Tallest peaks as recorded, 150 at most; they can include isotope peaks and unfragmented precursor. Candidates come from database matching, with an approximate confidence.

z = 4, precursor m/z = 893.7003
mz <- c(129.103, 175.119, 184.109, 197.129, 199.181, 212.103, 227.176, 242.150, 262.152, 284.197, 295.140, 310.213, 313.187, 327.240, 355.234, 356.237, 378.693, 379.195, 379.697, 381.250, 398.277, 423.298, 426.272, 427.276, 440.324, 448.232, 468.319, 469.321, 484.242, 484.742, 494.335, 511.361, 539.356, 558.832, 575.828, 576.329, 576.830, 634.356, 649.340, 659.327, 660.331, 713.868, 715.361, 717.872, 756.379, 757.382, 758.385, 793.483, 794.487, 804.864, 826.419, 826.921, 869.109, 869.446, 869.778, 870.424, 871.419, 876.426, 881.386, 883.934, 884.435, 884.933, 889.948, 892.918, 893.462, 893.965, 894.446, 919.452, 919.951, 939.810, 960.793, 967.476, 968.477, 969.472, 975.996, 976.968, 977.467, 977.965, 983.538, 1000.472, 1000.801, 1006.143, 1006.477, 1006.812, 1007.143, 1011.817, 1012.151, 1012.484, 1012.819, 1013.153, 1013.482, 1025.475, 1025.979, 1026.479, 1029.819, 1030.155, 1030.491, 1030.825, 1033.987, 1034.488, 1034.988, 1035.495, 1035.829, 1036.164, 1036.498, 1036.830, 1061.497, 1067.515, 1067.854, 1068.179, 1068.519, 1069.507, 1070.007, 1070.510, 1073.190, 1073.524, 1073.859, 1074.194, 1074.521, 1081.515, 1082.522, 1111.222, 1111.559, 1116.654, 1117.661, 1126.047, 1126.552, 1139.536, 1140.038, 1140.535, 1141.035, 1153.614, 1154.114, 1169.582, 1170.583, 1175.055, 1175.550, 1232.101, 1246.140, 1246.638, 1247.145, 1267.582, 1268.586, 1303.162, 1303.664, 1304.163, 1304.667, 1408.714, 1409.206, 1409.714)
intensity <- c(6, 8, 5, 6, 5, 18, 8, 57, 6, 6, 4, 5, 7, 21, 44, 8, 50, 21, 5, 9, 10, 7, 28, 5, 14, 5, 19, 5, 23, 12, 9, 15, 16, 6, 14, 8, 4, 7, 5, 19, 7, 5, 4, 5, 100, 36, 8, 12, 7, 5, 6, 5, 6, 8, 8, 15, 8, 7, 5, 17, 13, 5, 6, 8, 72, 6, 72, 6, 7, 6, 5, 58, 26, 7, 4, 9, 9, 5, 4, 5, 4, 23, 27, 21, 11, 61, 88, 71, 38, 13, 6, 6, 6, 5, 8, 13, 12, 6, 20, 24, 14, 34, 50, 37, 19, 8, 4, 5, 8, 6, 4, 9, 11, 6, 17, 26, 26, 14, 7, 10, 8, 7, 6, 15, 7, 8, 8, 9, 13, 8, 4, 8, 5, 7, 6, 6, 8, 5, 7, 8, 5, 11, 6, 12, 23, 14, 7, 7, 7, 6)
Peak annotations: {"175.119": "y1 +R", "262.152": "y2 +S", "448.232": "y3 +W", "659.327": "y5 +PN", "756.379": "y6 +P", "378.693": "y6(2+)", "870.424": "y7 +N", "967.476": "y8 +P", "484.242": "y8(2+)", "1081.515": "y9 +N", "1267.582": "y11 +GE", "1011.817": "y27(3+)", "1035.495": "y28(3+) +A", "1073.190": "y29(3+) +L", "242.150": "b3 +AGL", "355.234": "b4 +L", "468.319": "b5 +L", "539.356": "b6 +A", "1246.140": "b24(2+)", "1303.162": "b25(2+) +N", "869.109": "b25(3+)", "1408.714": "b27(2+) +PN", "327.240": "a4", "440.324": "a5", "511.361": "a6", "184.109": "internal-NP-28", "197.129": "internal-PV", "199.181": "internal-LL-28", "212.103": "internal-NP", "227.176": "internal-LL", "284.197": "internal-GLL", "356.237": "b4 M+1", "379.195": "y6(2+) M+1", "379.697": "y6(2+) M+2", "469.321": "b5 M+1", "484.742": "y8(2+) M+1", "660.331": "y5 M+1", "757.382": "y6 M+1", "758.385": "y6 M+2", "869.446": "b25(3+) M+1", "869.778": "b25(3+) M+2", "968.477": "y8 M+1", "969.472": "y8 M+2", "1012.151": "y27(3+) M+1", "1012.484": "y27(3+) M+2", "1012.819": "y27(3+) M+3", "1035.829": "y28(3+) M+1", "1036.164": "y28(3+) M+2", "1036.498": "y28(3+) M+3", "1073.524": "y29(3+) M+1", "1073.859": "y29(3+) M+2", "1074.194": "y29(3+) M+3", "1082.522": "y9 M+1", "1246.638": "b24(2+) M+1", "1247.145": "b24(2+) M+2", "1268.586": "y11 M+1", "1303.664": "b25(2+) M+1", "1304.163": "b25(2+) M+2", "1304.667": "b25(2+) M+3", "1409.206": "b27(2+) M+1", "1409.714": "b27(2+) M+2"}
Rank 1: AGLLLAPGHQGPQRPVKDEPQDGENPNPPNWSR, 99%
Formula: C155H239N49O49
Precursor mass error: +0.1 ppm
Matched intensity: 59%
Bonds covered: 13 of 32
Source protein: Nitric oxide-associated protein 1 (NOA1, Q8NC60)
Location: 275-307
Precursor neutral mass: 3570.772 Da

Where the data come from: The sample material stems from Homo sapiens. Proteins were proteolysed with trypsin. The spectra were recorded with HCD fragmentation.